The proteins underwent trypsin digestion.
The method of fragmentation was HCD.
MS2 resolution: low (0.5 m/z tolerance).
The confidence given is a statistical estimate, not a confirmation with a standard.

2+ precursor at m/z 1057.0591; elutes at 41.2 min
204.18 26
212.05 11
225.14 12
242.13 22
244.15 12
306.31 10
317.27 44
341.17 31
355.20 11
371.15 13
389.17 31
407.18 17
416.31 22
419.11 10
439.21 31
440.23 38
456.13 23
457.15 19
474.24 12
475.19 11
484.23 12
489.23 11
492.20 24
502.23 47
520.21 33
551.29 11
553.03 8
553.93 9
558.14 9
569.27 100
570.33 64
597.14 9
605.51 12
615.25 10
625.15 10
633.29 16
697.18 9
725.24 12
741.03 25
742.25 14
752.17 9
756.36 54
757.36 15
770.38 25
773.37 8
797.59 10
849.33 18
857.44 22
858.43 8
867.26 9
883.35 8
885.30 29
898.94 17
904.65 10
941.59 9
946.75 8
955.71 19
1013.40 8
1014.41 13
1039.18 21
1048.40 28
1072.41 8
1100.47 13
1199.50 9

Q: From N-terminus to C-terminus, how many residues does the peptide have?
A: 19 residues long.

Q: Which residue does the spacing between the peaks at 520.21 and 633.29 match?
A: The step is 113.08; leucine or isoleucine (L/I) has residue mass 113.08 and matches it.

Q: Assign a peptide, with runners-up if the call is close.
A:
#1 TGFTLIHSGWKEPNEVIGK (prob. 0.99)

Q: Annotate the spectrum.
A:
y_2	204.18
y_3	317.27
b_4-H2O	389.17
b_4	407.18
y_4	416.31
a_5	492.20
b_5-H2O	502.23
b_5	520.21
b_6-H2O	615.25
b_6	633.29
y_13++	741.03
y_7	756.36
y_7 M+1	757.36
b_7	770.38
y_14++	797.59
b_8	857.44
b_8 M+1	858.43
y_8	885.30
y_16++	904.65
y_9	1013.40
b_10	1100.47
y_10	1199.50

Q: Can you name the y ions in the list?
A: y2, y3, y4, y7, y8, y9, y10, y13, y14 and y16.